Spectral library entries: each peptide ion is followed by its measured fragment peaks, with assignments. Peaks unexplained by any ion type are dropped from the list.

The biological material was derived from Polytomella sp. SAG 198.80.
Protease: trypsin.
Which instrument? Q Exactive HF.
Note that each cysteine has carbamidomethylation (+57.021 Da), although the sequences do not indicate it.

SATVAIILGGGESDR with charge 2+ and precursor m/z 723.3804
<175.118, 6> <y1>
<201.123, 3> <TV internal>
<242.112, 6> <b3-H2O>
<254.150, 2> <ATV-H2O internal>
<272.159, 3> <ATV internal>
<359.191, 3> <b4>
<377.179, 4> <y3>
<412.217, 14> <b5-H2O>
<430.228, 9> <b5>
<525.301, 14> <b6-H2O>
<543.313, 8> <b6>
<563.240, 2> <y5>
<620.259, 20> <y6>
<638.380, 3> <b7-H2O>
<656.396, 3> <b7>
<660.251, 2> <y7-NH3>
<677.280, 88> <y7>
<773.346, 4> <y8-NH3>
<790.365, 69> <y8>
<903.447, 100> <y9>
<1016.528, 74> <y10>
<1087.567, 75> <y11>
Certainty: almost certain

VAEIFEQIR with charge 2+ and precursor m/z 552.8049
<120.081, 4> <F immonium>
<143.117, 6> <a2>
<171.112, 11> <b2>
<175.118, 7> <y1>
<201.086, 2> <AE internal>
<288.204, 2> <y2>
<300.155, 8> <b3>
<399.231, 3> <y3-NH3>
<405.178, 3> <FEQ internal>
<416.260, 7> <y3>
<545.303, 20> <y4>
<675.350, 4> <y5-NH3>
<692.369, 92> <y5>
<805.453, 66> <y6>
<934.494, 100> <y7>
<1005.532, 64> <y8>
Certainty: almost certain

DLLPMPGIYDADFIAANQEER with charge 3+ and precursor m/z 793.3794
<120.081, 5> <F immonium>
<155.081, 2> <PG internal>
<175.118, 2> <y1>
<201.123, 8> <a2>
<229.118, 8> <b2>
<268.164, 3> <PGI internal>
<304.160, 3> <y2>
<342.201, 2> <b3>
<431.229, 2> <PGIY internal>
<433.205, 2> <y3>
<465.161, 2> <YDAD internal>
<496.260, 4> <PMPGI internal>
<544.234, 2> <y4-NH3>
<546.254, 11> <PGIYD internal>
<561.260, 4> <y4>
<617.294, 4> <PGIYDA internal>
<675.302, 20> <y5>
<729.314, 3> <y6-NH3>
<746.338, 45> <y6>
<800.350, 7> <y7-NH3>
<817.375, 100> <y7>
<904.918, 11> <y16++>
<913.437, 3> <y8-NH3>
<930.459, 36> <y8>
<1077.535, 40> <y9>
<1192.553, 27> <y10>
<1263.589, 27> <y11>
<1378.625, 30> <y12>
<1541.676, 40> <y13>
Certainty: almost certain

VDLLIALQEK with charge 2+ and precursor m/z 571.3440
<129.102, 6> <y1-H2O>
<215.102, 14> <b2>
<276.154, 7> <y2>
<298.215, 8> <LIA internal>
<328.186, 31> <b3>
<342.202, 7> <DLL internal>
<404.212, 8> <y3>
<426.271, 6> <IALQ internal>
<442.227, 6> <ALQE internal>
<517.298, 34> <y4>
<588.335, 64> <y5>
<701.420, 100> <y6>
<814.501, 48> <y7>
<927.581, 13> <y8>
Certainty: almost certain

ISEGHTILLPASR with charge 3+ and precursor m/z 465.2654
<110.072, 5> <H immonium>
<175.119, 17> <y1>
<215.624, 9> <y4++>
<333.187, 7> <y3>
<413.212, 11> <y4-NH3>
<430.241, 92> <y4>
<495.296, 13> <y9-H2O++>
<543.325, 33> <y5>
<588.324, 6> <y11-H2O++>
<607.281, 13> <b6-H2O>
<625.295, 35> <b6>
<631.845, 9> <y12-H2O++>
<632.344, 12> <y12-NH3++>
<720.363, 32> <b7-H2O>
<738.376, 38> <b7>
<769.492, 38> <y7>
<851.467, 28> <b8>
<870.540, 100> <y8>
Certainty: almost certain